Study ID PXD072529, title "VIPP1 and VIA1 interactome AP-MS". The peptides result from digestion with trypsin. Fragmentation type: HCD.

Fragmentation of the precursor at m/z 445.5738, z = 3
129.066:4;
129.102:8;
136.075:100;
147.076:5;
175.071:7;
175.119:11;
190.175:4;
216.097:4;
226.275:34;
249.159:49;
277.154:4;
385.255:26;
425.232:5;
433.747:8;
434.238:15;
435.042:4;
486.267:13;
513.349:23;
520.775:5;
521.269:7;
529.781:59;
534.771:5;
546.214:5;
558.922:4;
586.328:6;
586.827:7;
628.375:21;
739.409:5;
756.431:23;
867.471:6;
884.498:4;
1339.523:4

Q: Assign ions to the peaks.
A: y1 (175.119), y3 (385.255), y4 (513.349), y5 (628.375), y6 (756.431), y7 (884.498), y8(2+) (486.267), y9(2+) (529.781), y10(2+) (586.328), b2 (277.154), y6-NH3 (739.409), y7-NH3 (867.471), y7-H2O(2+) (433.747), y7-NH3(2+) (434.238), y9-H2O(2+) (520.775), y9-NH3(2+) (521.269), a2 (249.159), int SS-CO (147.076), int SS (175.071), int SQ (216.097), Imm-Y (136.075), y10(2+)+i (586.827)

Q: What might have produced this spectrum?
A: YISSQQDKPIR - confident, 99%

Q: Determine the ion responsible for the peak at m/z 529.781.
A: The peak at m/z 529.781 belongs to y9(2+), i.e. the last 9 residues (SSQQDKPIR), charge 2+.

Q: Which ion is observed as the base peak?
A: The annotation at m/z 136.075 is Imm-Y, which stands for the immonium ion of tyrosine.

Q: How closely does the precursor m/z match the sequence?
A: The theoretical value, m/z 445.5736, yields a relative error of +0.4 ppm.